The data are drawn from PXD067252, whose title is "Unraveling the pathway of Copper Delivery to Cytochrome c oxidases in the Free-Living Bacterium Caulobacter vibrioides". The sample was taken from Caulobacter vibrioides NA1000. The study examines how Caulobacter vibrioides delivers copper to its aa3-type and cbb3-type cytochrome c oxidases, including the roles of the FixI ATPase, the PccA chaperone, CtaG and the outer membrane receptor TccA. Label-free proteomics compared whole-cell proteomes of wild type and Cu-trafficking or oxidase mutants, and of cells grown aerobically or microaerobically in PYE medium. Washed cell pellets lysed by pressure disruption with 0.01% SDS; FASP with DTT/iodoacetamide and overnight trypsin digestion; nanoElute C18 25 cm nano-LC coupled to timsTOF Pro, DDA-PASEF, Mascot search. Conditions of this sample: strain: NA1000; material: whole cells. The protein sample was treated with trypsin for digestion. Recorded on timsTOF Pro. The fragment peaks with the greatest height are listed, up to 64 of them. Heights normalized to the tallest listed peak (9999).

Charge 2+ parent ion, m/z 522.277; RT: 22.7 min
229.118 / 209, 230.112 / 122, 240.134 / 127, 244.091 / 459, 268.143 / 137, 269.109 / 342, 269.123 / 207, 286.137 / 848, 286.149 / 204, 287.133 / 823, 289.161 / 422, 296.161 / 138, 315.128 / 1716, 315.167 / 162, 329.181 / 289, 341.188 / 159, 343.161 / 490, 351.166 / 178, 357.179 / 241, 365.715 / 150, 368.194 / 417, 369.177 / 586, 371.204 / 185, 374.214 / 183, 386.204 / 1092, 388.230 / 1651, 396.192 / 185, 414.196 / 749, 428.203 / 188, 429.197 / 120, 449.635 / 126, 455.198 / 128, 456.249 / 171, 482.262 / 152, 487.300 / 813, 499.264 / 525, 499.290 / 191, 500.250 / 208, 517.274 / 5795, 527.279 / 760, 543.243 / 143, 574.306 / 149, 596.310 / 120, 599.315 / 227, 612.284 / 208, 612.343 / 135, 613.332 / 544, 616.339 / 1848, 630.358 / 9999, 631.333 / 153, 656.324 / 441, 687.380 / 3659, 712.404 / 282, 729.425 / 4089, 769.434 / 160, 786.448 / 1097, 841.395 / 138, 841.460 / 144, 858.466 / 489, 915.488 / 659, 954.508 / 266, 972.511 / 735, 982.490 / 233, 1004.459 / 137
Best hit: AGGEVIEVNR [0.99]
Modifications: none
Calculated monoisotopic mass: 1042.5407 Da
Share of listed intensity explained: 71%
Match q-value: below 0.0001
Protein match: 23S rRNA methyltransferase (CCNA_01245, A0A0H3C6W2)
Protein positions: 75-84
Stretches of unproven order: N9-R10
Fragment annotation:
| m/z | ion |
|---|---|
| 289.16 | y2 |
| 388.23 | y3 |
| 517.27 | y4 |
| 630.36 | y5 |
| 729.43 | y6 |
| 858.47 | y7 |
| 915.49 | y8 |
| 972.51 | y9 |
| 315.13 | b4 |
| 414.20 | b5 |
| 527.28 | b6 |
| 656.32 | b7 |
| 371.20 | y3-NH3 |
| 499.26 | y4-H2O |
| 500.25 | y4-NH3 |
| 612.34 | y5-H2O |
| 613.33 | y5-NH3 |
| 712.40 | y6-NH3 |
| 954.51 | y9-H2O |
| 396.19 | b5-H2O |
| 287.13 | a4 |
| 386.20 | a5 |
| 499.29 | a6 |
| 229.12 | internal EV |
| 244.09 | internal GGE |
| 286.14 | internal GEV |
| 343.16 | internal EVN |